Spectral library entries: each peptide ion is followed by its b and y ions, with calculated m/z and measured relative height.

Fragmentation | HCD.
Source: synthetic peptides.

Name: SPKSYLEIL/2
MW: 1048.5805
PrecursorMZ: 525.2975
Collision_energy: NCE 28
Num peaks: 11
132.102 18 y1
185.092 1 b2
245.186 18 y2
313.187 1 b3
338.687 2 b6++
403.208 15 b7++
459.750 3 b8++
563.282 4 b5
676.366 12 b6
805.409 100 b7
918.493 22 b8

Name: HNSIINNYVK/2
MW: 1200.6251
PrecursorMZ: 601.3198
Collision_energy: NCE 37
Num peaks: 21
147.113 56 y1
246.181 35 y2
252.109 100 b2
283.158 5 b5++
339.141 26 b3
340.180 3 b6++
397.201 16 b7++
409.245 17 y3
452.225 48 b4
478.733 3 b8++
523.287 14 y4
565.309 38 b5
637.330 19 y5
679.352 39 b6
750.414 16 y6
793.395 58 b7
863.499 5 y7
950.531 16 y8
956.458 13 b8
1055.527 2 b9
1064.573 15 y9

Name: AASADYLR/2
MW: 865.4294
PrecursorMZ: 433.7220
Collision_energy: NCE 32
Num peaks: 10
143.081 39 b2
175.119 31 y1
230.114 7 b3
288.203 9 y2
319.169 3 y5++
451.266 47 y3
566.293 56 y4
637.330 33 y5
724.362 100 y6
795.400 13 y7

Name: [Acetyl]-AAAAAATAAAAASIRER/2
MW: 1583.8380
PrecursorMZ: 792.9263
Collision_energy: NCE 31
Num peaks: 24
175.119 41 y1
185.092 42 b2
256.129 75 b3
327.166 100 b4
398.203 86 b5
469.241 31 b6
508.286 8 y10++
558.810 7 y11++
570.288 10 b7
594.328 10 y12++
629.847 13 y13++
665.365 14 y14++
700.884 13 y15++
731.416 10 y6
736.402 17 y16++
802.453 13 y7
873.490 12 y8
944.527 22 y9
1015.564 20 y10
1116.612 34 y11
1187.649 24 y12
1258.686 17 y13
1281.691 9 b15
1410.734 20 b16

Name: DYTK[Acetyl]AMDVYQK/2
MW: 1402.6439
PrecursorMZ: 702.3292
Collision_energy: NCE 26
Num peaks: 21
147.113 13 y1
275.171 10 y2
279.098 29 b2
380.145 10 b3
392.189 2 y6++
438.235 24 y3
512.760 14 y8++
537.303 15 y4
550.251 4 b4
563.284 55 y9++
621.288 10 b5
644.816 2 y10++
652.330 21 y5
752.328 2 b6
783.371 47 y6
854.408 100 y7
867.355 3 b7
966.424 4 b8
1024.513 39 y8
1125.561 31 y9
1129.487 2 b9

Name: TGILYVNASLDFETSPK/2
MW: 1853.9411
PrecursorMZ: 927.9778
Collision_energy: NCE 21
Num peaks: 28
244.166 12 y2
272.160 31 b3
331.198 10 y3
385.245 27 b4
432.245 6 y4
548.308 34 b5
561.288 7 y5
647.376 40 b6
654.328 5 y12++
708.356 9 y6
735.859 8 y13++
761.419 8 b7
792.401 27 y14++
823.383 19 y7
832.456 17 b8
848.943 4 y15++
936.467 14 y8
1023.499 52 y9
1032.572 4 b10
1094.536 30 y10
1147.599 3 b11
1208.579 100 y11
1294.668 3 b12
1307.648 67 y12
1423.710 3 b13
1470.711 51 y13
1524.758 6 b14
1583.795 13 y14

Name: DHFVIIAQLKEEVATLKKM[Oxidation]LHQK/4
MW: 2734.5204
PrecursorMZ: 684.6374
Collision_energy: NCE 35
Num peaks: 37
147.113 21 y1
253.093 100 b2
275.171 10 y2
398.721 5 b7++
400.162 46 b3
400.726 3 y6++
412.230 8 y3
464.773 3 y7++
499.230 23 b4
525.314 4 y4
566.991 4 y14+++
571.839 2 y9++
612.314 29 b5
647.371 4 y16+++
647.861 2 b11++
656.892 4 y11++
671.050 6 y17+++
672.350 11 y5
708.745 8 y18+++
712.383 4 b12++
721.413 8 y12++
725.398 18 b6
746.440 16 y19+++
779.463 13 y20+++
785.935 18 y13++
796.435 10 b7
797.435 10 b14++
800.445 14 y6
828.485 18 y21+++
849.982 20 y14++
906.524 9 y15++
924.494 9 b8
928.540 8 y7
970.554 6 y16++
1006.072 11 y17++
1037.578 6 b9
1062.614 4 y18++

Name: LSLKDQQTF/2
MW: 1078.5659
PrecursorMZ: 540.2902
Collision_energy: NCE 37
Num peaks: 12
166.086 100 y1
201.123 50 b2
267.134 54 y2
343.198 6 b6++
395.193 3 y3
442.302 4 b4
557.329 15 b5
685.388 29 b6
766.373 21 y6
813.446 17 b7
879.457 17 y7
966.489 12 y8